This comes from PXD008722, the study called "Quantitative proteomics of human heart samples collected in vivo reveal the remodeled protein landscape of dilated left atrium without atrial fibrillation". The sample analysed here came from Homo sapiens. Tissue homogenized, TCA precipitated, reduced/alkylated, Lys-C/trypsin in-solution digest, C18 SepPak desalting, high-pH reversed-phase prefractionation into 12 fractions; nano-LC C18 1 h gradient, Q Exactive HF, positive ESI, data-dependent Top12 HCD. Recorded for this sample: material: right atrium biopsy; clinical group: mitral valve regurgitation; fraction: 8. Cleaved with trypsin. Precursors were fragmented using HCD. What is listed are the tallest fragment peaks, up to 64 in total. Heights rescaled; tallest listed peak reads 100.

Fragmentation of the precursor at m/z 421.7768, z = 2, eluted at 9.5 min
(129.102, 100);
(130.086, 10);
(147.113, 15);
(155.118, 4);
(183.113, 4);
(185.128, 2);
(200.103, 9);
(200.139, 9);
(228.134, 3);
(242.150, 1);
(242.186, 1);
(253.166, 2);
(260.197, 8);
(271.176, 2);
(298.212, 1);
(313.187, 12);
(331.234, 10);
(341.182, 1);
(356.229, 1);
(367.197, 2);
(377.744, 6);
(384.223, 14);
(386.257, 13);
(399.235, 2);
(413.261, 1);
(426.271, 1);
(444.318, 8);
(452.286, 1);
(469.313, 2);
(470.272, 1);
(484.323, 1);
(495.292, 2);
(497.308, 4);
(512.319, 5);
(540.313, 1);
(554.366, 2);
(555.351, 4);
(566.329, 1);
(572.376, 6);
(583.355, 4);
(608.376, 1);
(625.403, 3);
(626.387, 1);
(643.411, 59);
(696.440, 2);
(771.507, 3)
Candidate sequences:
* AKAQIALK | high, 99%
Elemental formula: C38H71N11O10 | Calculated monoisotopic mass: 841.5385 Da | Precursor mass error: +0.6 ppm | Bonds covered: 7 of 7 | Species: Homo sapiens | Precursor neutral mass: 841.539 Da | Order not fixed by the main ion series: none
Marked peaks:
m/z 147.113: y1
m/z 260.197: y2
m/z 331.234: y3
m/z 444.318: y4
m/z 572.376: y5
m/z 643.411: y6
m/z 771.507: y7
m/z 386.257: y7^2
m/z 200.139: b2
m/z 271.176: b3
m/z 399.235: b4
m/z 512.319: b5
m/z 583.355: b6
m/z 696.440: b7
m/z 129.102: y1-H2O
m/z 130.086: y1-NH3
m/z 242.186: y2-H2O
m/z 555.351: y5-NH3
m/z 626.387: y6-NH3
m/z 377.744: y7-NH3^2
m/z 183.113: b2-NH3
m/z 253.166: b3-H2O
m/z 495.292: b5-NH3
m/z 566.329: b6-NH3
m/z 484.323: a5
m/z 413.261: parent-NH3^2
m/z 185.128: int IA
m/z 200.103: int AQ
m/z 242.150: int QI
m/z 298.212: int IAL
m/z 313.187: int AQI
m/z 384.223: int AQIA
m/z 426.271: int QIAL